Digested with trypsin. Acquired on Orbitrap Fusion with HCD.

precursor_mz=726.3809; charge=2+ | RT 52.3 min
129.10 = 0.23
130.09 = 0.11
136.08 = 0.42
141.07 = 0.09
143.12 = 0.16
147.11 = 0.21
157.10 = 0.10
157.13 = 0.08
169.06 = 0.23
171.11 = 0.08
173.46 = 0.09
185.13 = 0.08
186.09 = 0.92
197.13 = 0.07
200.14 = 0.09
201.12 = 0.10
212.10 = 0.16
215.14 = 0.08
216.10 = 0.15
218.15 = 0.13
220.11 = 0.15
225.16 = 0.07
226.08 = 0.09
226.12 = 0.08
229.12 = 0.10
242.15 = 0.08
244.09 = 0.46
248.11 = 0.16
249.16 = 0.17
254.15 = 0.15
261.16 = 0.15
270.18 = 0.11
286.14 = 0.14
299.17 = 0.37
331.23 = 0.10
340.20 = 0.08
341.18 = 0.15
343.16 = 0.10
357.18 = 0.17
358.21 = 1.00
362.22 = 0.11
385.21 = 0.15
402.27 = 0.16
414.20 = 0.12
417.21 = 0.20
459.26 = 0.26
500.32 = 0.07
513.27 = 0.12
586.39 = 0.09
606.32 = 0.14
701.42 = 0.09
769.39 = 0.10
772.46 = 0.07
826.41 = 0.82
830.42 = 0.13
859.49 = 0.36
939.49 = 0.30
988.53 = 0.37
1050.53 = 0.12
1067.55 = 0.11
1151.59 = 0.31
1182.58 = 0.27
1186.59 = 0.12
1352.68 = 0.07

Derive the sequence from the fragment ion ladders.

The precursor, m/z 726.3809 with charge state 2+, has neutral mass 1450.747 Da.

For the y series, read from the C-terminus and start from water plus a proton (19.018):
y1 147.11: +128.09 = K
y2 261.16: +114.05 = N
y3 358.21: +97.05 = P
y4 459.26: +101.05 = T
y5 606.32: +147.06 = F
y6 769.39: +163.07 = Y
y7 826.41: +57.02 = G
y8 939.49: +113.08 = L/I
y9 1067.55: +128.06 = Q
y10 1182.58: +115.03 = D
y12 1352.68: +170.10 = a gap consistent with A + V, or G + L/I
Whole peptide (MH+) minus the last y ion: 99.07 = V

b series (read from the N-terminus; start 1.007, a proton):
b? 157.10: +156.09 = a gap consistent with R, or G + V
b? 270.18: +113.08 = L/I
b? 385.21: +115.03 = D
b? 513.27: +128.06 = Q

Across the two ladders, b 157.10 to the complement of y 1352.68: 57.02 = G

We match the spectrum to VGIDQIGYFTPNK, calculated mass 1450.746 Da. Caveat: nothing in these steps tells L from I.

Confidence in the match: confident
Ion assignments:
m/z 358.21: y3
m/z 826.41: y7
m/z 244.09: int DQ
m/z 136.08: Imm-Y
m/z 299.17: int QIG
m/z 939.49: y8
m/z 1182.58: y10
m/z 459.26: y4
m/z 129.10: a2
m/z 147.11: y1
m/z 357.18: int IDQ
m/z 212.10: int PN
m/z 143.12: int GI-CO
m/z 385.21: b4
m/z 261.16: y2
m/z 341.18: y3-NH3
m/z 216.10: int DQ-CO
m/z 286.14: int GID
m/z 606.32: y5
m/z 414.20: int GIDQ
m/z 1050.53: y9-NH3
m/z 513.27: b5
m/z 270.18: b3
m/z 130.09: y1-NH3
m/z 1067.55: y9
m/z 157.10: b2
m/z 201.12: int ID-CO
m/z 769.39: y6
m/z 229.12: int ID
m/z 340.20: y3-H2O
m/z 171.11: int GI
m/z 242.15: int QI
m/z 1352.68: y12